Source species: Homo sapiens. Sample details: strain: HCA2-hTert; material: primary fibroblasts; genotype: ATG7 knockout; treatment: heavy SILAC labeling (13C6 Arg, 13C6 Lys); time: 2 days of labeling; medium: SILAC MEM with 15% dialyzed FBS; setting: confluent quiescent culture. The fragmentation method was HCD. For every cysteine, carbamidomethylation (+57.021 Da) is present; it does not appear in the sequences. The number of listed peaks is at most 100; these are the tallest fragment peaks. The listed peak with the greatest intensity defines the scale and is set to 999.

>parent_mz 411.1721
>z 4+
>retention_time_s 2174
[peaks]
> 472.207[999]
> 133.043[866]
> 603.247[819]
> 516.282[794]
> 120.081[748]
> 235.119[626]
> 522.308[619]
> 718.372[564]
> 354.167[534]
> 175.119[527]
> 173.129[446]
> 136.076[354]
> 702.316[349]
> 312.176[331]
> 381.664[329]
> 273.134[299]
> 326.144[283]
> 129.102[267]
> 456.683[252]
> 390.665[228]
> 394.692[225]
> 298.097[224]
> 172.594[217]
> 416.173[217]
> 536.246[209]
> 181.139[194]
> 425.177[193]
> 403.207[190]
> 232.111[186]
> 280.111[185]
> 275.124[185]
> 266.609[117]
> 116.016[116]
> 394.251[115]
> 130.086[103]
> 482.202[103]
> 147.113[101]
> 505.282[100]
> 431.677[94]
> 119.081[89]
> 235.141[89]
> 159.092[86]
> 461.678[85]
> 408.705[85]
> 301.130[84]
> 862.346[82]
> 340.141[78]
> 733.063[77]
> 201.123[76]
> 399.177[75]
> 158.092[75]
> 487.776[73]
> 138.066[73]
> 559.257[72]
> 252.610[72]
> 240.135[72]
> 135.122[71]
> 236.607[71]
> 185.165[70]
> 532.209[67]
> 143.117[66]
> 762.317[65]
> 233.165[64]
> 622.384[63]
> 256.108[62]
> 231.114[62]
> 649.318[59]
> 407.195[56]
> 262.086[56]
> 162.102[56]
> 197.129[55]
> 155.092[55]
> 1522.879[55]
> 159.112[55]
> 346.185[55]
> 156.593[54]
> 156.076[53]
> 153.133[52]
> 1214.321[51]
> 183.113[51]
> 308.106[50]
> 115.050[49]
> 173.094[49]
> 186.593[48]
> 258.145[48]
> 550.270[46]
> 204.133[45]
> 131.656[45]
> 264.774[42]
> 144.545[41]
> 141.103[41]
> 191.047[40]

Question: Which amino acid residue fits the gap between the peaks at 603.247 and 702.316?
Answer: Observed difference: 99.069. Matching residue: valine (V). Residue mass: 99.068.

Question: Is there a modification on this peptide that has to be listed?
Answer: Negative.

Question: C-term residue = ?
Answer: It is arginine (R).

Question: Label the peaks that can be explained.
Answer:
m/z 472.207: y3
m/z 133.043: Imm-C(cam)
m/z 603.247: y4
m/z 120.081: Imm-F
m/z 235.119: b2
m/z 354.167: b3-H2O
m/z 175.119: y1
m/z 702.316: y5
m/z 312.176: y2
m/z 381.664: b6-H2O++
m/z 390.665: b6++
m/z 266.609: b4++
m/z 482.202: y7++
m/z 431.677: y6++
m/z 461.678: b7-H2O++
m/z 862.346: y6
m/z 340.141: b5++
m/z 158.092: y1-NH3
m/z 236.607: y3++
m/z 532.209: b4
m/z 762.317: b6-H2O
m/z 156.593: y2++
m/z 186.593: b3++

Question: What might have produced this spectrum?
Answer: HPHCFTCVMCHR
Assignment confidence: 0.99

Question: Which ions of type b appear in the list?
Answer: b2, b3, b4, b5 and b6.

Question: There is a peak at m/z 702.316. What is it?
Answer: Peak at m/z 702.316, assigned y5: the last 5 residues (VMCHR), charge 1+.

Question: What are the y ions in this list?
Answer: y1, y2, y3, y4, y5, y6 and y7.